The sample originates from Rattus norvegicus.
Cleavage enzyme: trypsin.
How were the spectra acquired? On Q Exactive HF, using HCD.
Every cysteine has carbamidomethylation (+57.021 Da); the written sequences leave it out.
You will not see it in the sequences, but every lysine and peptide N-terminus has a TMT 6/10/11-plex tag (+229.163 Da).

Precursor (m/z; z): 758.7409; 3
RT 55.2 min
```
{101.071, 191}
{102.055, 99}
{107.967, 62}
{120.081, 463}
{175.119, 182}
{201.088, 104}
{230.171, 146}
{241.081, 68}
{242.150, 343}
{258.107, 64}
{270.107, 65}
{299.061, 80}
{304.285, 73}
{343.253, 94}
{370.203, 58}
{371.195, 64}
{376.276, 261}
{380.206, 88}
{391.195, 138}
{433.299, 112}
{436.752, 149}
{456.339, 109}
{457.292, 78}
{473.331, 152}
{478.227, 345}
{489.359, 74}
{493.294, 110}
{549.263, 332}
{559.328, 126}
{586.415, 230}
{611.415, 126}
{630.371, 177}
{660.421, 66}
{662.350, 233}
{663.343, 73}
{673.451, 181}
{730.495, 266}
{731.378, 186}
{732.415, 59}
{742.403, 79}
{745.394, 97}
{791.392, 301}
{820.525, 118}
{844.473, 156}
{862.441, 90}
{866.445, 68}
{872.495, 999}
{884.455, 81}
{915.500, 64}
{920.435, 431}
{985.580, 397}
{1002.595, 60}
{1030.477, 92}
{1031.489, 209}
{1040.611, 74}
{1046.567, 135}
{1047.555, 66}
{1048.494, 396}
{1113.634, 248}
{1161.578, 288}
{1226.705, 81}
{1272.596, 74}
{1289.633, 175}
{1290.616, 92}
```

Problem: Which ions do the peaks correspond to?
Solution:
175.119 → y1+
391.195 → y3+
478.227 → y4+
549.263 → y5+
662.350 → y6+
791.392 → y7+
920.435 → y8+
1048.494 → y9+
1161.578 → y10+
1289.633 → y11+
559.328 → b3+
630.371 → b4+
872.495 → b6+
985.580 → b7+
1113.634 → b8+
1030.477 → y9-H2O+
201.088 → internal EA
242.150 → internal LQ
258.107 → internal QE
371.195 → internal LQE
101.071 → imm(Q)
102.055 → imm(E)
230.171 → intact tag

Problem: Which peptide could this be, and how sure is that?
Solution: SLEAEILQLQEELASSER
Est. probability: 0.99